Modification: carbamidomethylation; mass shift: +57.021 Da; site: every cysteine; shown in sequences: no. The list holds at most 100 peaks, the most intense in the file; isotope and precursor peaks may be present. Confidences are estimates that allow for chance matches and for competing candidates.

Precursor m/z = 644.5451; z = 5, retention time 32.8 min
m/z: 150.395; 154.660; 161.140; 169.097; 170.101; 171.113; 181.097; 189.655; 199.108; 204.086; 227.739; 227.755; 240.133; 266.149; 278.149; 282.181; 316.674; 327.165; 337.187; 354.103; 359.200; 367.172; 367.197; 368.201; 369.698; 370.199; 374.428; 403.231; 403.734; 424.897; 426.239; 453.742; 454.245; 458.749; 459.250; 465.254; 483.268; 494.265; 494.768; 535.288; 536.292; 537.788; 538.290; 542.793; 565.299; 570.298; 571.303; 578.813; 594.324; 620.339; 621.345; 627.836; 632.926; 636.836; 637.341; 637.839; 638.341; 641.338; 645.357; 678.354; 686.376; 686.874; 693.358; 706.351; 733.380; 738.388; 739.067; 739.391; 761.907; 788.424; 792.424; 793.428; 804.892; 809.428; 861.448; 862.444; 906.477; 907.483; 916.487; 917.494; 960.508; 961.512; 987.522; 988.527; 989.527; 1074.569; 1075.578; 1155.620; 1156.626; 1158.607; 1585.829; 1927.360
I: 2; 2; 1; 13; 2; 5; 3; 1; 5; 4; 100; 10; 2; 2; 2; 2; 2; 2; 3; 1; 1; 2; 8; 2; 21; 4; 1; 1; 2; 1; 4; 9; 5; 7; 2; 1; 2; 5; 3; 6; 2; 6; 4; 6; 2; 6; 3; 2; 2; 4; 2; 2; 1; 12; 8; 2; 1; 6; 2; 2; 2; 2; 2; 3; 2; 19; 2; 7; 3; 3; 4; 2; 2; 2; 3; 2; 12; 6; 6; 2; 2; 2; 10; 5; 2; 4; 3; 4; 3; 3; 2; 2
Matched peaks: 169.097 is b2 | 170.101 is b2 M+1 | 171.113 is int. PT-CO | 181.097 is int. PT-H2O | 199.108 is int. PT | 240.133 is int. APA | 266.149 is int. PAP | 282.181 is b3 | 327.165 is int. PTQ | 337.187 is int. APAP | 367.197 is int. PAPT | 368.201 is int. PAPT M+1 | 369.698 is y8^2 | 370.199 is y8^2 M+1 | 453.742 is y10^2 | 454.245 is y10^2 M+1 | 483.268 is y5 | 535.288 is int. PAPTPA | 536.292 is int. PAPTPA M+1 | 537.788 is y12^2 | 538.290 is y12^2 M+1 | 565.299 is int. PTPAPT | 570.298 is y6 | 571.303 is y6 M+1 | 594.324 is int. PAPTQV | 620.339 is b7 | 621.345 is b7 M+1 | 627.836 is y14-H2O^2 | 636.836 is y14^2 | 637.341 is y14^2 M+1 | 637.839 is y14^2 M+2 | 638.341 is y14^2 M+3 | 641.338 is y7 | 686.376 is y15^2 | 686.874 is y15^2 M+1 | 738.388 is y8 | 739.391 is y8 M+1 | 788.424 is b9 | 809.428 is y9 | 906.477 is y10 | 907.483 is y10 M+1 | 916.487 is b10 | 917.494 is b10 M+1 | 987.522 is b11 | 988.527 is b11 M+1 | 989.527 is b11 M+2 | 1074.569 is y12 | 1075.578 is y12 M+1 | 1155.620 is b13 | 1156.626 is b13 M+1
ID: APLPPSGPAQAPAPTPAPTQVPTPAPAPASGPGPR (very strong, 99%)
Modifications: none; Formula: C145H228N40O43; Theoretical neutral mass: 3217.6884 Da; Mass error: +0.2 ppm; Intensity explained: 55%; Cleavages seen: 16 of 34; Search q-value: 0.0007; Observed mass: 3217.689 Da

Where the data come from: Proteolysis was carried out with trypsin. Method used for fragmentation: HCD.